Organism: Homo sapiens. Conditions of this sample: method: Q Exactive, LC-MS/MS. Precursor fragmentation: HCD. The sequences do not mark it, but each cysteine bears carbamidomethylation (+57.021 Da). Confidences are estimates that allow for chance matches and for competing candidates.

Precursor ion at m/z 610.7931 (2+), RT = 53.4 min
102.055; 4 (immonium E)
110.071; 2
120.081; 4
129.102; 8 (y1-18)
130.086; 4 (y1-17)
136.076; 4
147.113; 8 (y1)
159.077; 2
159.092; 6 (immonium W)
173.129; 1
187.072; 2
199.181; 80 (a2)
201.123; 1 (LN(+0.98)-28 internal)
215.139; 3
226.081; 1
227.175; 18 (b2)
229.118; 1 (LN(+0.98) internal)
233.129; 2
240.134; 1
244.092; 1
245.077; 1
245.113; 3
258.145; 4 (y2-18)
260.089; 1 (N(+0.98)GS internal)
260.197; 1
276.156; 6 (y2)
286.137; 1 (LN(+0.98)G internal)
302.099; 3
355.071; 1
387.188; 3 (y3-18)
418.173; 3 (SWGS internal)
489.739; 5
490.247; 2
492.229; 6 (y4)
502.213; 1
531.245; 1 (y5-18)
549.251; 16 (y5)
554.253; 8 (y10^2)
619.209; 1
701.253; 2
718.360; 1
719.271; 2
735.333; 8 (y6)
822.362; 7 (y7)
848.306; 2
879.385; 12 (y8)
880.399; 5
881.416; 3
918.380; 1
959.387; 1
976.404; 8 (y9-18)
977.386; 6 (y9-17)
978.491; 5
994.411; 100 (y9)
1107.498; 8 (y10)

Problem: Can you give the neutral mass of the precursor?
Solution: Using (m/z − 1.00728) × 2, the mass is 1219.572 Da.

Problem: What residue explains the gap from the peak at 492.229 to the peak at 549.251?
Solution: That is a gap of 57.022, so it matches glycine (G) (residue mass 57.021).

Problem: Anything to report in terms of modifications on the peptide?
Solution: Yes, record deamidation on N3.

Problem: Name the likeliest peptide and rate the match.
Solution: LLN(+0.98)GSWGSEEK, probability 0.99

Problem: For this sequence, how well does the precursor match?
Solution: Calculated m/z 610.7933 implies an error of -0.4 ppm.

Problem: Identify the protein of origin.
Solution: Galectin-4 (LGALS4, P56470), residues 251 to 261.

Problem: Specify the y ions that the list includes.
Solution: y1, y2, y4, y5, y6, y7, y8, y9 and y10.

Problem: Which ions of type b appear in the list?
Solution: b2.